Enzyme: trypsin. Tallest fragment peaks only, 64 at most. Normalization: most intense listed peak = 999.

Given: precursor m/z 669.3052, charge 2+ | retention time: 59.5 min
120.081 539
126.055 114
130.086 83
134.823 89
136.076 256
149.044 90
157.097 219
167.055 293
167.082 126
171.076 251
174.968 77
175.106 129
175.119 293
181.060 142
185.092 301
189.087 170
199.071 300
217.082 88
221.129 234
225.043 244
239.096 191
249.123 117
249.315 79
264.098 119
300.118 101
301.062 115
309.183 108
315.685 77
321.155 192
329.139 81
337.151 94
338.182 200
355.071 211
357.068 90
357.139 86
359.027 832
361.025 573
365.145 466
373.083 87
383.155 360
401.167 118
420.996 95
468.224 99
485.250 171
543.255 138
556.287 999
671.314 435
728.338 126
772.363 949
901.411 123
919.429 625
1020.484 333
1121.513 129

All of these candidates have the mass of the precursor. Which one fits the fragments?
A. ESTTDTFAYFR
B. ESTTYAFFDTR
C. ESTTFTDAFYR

Answer: C
A count of matched b and y ions gives 7 for A, 5 for B and 9 for C.

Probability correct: 99%
Peak labels: 120.08 -> imm F, 136.08 -> imm Y, 175.12 -> y1, 189.09 -> a2, 199.07 -> b2-H2O, 217.08 -> b2, 221.13 -> internal-TF-CO, 249.12 -> internal-TF, 300.12 -> b3-H2O, 321.16 -> y2-NH3, 338.18 -> y2, 401.17 -> b4-H2O, 468.22 -> y3-NH3, 485.25 -> y3, 556.29 -> y4, 671.31 -> y5, 772.36 -> y6, 901.41 -> y7-H2O, 919.43 -> y7, 1020.48 -> y8